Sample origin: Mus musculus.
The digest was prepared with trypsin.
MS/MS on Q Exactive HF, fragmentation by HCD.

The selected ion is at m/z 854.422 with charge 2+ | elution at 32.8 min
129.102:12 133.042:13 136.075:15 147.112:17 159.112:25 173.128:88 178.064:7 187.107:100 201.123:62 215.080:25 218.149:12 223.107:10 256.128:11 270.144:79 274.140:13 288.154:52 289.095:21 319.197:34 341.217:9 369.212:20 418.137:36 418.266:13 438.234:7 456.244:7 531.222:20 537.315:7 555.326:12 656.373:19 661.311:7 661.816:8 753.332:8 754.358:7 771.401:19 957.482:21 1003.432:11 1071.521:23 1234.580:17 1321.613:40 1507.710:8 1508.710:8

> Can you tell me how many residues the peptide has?
Peptide length = 15 residues.

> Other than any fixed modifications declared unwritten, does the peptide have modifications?
No modifications to list.

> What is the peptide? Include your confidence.
SLSVSYNWDTHVTAK 99%

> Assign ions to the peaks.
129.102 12 y1-H2O
133.042 13 unassigned
136.075 15 Y immonium
147.112 17 y1
159.112 25 int SV-CO
173.128 88 a2
178.064 7 unassigned
187.107 100 int SV
201.123 62 b2
215.080 25 unassigned
218.149 12 y2
223.107 10 unassigned
256.128 11 int SVS-H2O
270.144 79 b3-H2O
274.140 13 int SVS
288.154 52 b3
289.095 21 unassigned
319.197 34 y3
341.217 9 unassigned
369.212 20 b4-H2O
418.137 36 unassigned
418.266 13 y4
438.234 7 unassigned
456.244 7 b5-H2O
531.222 20 unassigned
537.315 7 y5-H2O
555.326 12 y5
656.373 19 y6
661.311 7 y11²⁺
661.816 8 y11²⁺+i
753.332 8 unassigned
754.358 7 y13²⁺
771.401 19 y7
957.482 21 y8
1003.432 11 unassigned
1071.521 23 y9
1234.580 17 y10
1321.613 40 y11
1507.710 8 y13
1508.710 8 y13+i

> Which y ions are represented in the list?
y1, y2, y3, y4, y5, y6, y7, y8, y9, y10, y11 and y13.

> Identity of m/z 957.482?
You are looking at y8 at m/z 957.482, which corresponds to the last 8 residues (WDTHVTAK), charge 1+.